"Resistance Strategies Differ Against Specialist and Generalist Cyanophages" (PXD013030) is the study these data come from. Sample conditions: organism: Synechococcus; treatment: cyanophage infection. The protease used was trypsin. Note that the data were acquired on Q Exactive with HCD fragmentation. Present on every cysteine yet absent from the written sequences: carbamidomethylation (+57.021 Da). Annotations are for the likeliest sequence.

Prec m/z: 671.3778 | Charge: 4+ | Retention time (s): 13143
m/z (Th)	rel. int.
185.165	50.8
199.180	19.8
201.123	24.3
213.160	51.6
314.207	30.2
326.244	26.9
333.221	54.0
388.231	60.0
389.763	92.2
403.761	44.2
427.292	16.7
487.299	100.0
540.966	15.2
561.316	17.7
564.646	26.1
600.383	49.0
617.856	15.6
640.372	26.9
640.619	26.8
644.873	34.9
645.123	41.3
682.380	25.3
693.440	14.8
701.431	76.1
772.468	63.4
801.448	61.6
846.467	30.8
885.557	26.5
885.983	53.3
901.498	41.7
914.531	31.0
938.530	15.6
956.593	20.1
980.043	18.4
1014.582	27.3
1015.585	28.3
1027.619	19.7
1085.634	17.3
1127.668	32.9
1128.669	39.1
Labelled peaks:
| m/z | ion |
|---|---|
| 388.231 | y3 |
| 487.299 | y4 |
| 600.383 | y5 |
| 701.431 | y6 |
| 772.468 | y7 |
| 885.557 | y8 |
| 956.593 | y9 |
| 1085.634 | y10 |
| 885.983 | y16^2+ |
| 314.207 | int(TLV) |
First choice: [Acetyl]-TGKPLM[Oxidation]IIAEDIEKEALATLVVNR (25%)